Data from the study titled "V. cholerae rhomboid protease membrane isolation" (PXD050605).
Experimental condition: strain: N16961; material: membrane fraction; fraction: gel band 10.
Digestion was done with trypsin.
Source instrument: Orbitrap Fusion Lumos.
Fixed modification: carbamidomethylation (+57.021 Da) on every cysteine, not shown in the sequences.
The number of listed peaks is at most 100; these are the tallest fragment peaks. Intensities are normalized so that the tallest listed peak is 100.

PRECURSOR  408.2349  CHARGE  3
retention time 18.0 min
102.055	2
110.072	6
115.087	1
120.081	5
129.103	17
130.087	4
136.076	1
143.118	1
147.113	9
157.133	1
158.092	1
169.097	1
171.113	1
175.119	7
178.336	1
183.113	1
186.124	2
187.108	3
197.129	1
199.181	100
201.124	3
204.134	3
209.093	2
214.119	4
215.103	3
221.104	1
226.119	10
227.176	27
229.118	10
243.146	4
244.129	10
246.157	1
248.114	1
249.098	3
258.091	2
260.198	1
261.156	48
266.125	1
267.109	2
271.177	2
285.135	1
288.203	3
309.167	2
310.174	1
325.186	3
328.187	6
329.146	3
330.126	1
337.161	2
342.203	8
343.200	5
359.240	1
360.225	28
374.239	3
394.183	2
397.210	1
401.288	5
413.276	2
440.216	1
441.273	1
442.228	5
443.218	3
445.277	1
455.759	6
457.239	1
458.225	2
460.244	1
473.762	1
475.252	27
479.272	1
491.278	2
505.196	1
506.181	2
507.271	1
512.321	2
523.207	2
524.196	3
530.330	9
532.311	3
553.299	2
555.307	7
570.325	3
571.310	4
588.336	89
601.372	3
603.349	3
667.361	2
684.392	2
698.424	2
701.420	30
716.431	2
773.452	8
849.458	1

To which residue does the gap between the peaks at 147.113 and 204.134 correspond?
A residue mass of 57.021, that of glycine (G), matches the observed gap of 57.021.

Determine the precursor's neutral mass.
1221.683 Da, obtained as 3 × (m/z − 1.00728).

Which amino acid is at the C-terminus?
That is lysine (K).

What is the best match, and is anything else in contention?
LGAAHGLASALGGK (very strong)

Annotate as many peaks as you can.
  110.072 immonium H
  129.103 y1-H2O
  130.087 y1-NH3
  143.118 a2
  147.113 y1
  171.113 b2
  186.124 y2-H2O
  187.108 y2-NH3
  204.134 y2
  243.146 y3-H2O
  244.129 y3-NH3
  261.156 y3
  337.161 internal-GAAH
  343.200 internal-LASA
  374.239 y4
  445.277 y5
  455.759 y10 2+
  479.272 a6
  491.278 y11 2+
  507.271 b6
  532.311 y6
  555.307 y13 2+
  603.349 y7
  698.424 y8-H2O
  716.431 y8
  773.452 y9
  849.458 b10
Further peaks fit a co-eluting peptide: QHPCPAELLR (3+, m/z 407.54): y1 175.119, b2 266.125, y2 288.203, y3 401.288, b4 523.207, y4 530.330, y5 601.372